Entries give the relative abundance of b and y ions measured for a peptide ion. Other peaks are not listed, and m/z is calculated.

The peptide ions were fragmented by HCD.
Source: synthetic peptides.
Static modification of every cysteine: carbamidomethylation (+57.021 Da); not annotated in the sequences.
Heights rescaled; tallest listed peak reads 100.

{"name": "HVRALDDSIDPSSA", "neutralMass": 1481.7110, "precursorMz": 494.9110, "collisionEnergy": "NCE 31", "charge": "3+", "mz": [177.09,237.13,346.70,361.17,404.21,447.73,504.27,561.78,577.36,610.31,692.38,807.41,894.44,1007.53,1122.55], "intensity": [23,5,5,3,9,29,6,100,4,3,4,4,13,8,16], "assignment": ["y(2)","b(2)","b(6)^2","y(4)","b(7)^2","b(8)^2","b(9)^2","b(10)^2","b(5)","b(11)^2","b(6)","b(7)","b(8)","b(9)","b(10)"]}

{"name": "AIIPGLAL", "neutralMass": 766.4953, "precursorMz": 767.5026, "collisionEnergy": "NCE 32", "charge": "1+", "mz": [185.13,203.14,298.21,316.22,373.24,452.29,470.30,565.37,583.38,636.41], "intensity": [15,3,4,2,2,15,100,3,8,3], "assignment": ["b(2)","y(2)","b(3)","y(3)","y(4)","b(5)","y(5)","b(6)","y(6)","b(7)"]}

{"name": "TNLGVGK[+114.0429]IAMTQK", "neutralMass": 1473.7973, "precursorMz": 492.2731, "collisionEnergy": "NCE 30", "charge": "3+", "mz": [147.11,216.10,275.17,289.65,329.18,346.19,376.22,386.20,467.26,485.27,495.77,507.26,542.29,545.31,573.82,578.30,630.36,687.38,691.38,784.43,933.52,990.54,1089.61,1146.63], "intensity": [19,84,10,2,9,3,35,9,16,5,21,45,4,39,26,100,26,3,68,7,6,25,2,5], "assignment": ["y(1)","b(2)","y(2)","y(5)^2","b(3)","y(6)^2","y(3)","b(4)","y(7)^2","b(5)","y(8)^2","y(4)","b(6)","y(9)^2","y(10)^2","y(5)","y(11)^2","y(12)^2","y(6)","b(7)","y(7)","y(8)","y(9)","y(10)"]}

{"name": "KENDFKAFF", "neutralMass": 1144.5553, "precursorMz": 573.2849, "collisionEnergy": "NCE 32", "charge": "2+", "mz": [166.09,258.14,313.15,372.19,381.69,384.19,417.21,487.21,490.75,512.29,634.28,659.36,762.38,774.38,833.42,888.43,980.48,1017.47], "intensity": [48,11,100,9,6,3,36,42,58,23,47,23,62,8,64,26,14,24], "assignment": ["y(1)","b(2)","y(2)","b(3)","b(6)^2","y(3)","b(7)^2","b(4)","b(8)^2","y(4)","b(5)","y(5)","b(6)","y(6)","b(7)","y(7)","b(8)","y(8)"]}

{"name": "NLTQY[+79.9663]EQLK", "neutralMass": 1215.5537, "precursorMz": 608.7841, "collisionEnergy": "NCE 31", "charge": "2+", "mz": [147.11,228.13,260.20,329.18,388.26,444.70,495.22,517.30,551.76,760.33,888.39], "intensity": [21,100,10,12,9,5,22,16,2,59,44], "assignment": ["y(1)","b(2)","y(2)","b(3)","y(3)","y(6)^2","y(7)^2","y(4)","y(8)^2","y(5)","y(6)"]}

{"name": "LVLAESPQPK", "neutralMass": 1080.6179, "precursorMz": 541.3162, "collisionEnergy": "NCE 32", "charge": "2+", "mz": [147.11,213.16,244.17,326.24,397.28,435.24,469.28,526.32,556.31,685.35,756.39,869.47,968.54], "intensity": [3,66,22,11,3,3,20,1,21,35,55,100,6], "assignment": ["y(1)","b(2)","y(2)","b(3)","b(4)","y(8)^2","y(4)","b(5)","y(5)","y(6)","y(7)","y(8)","y(9)"]}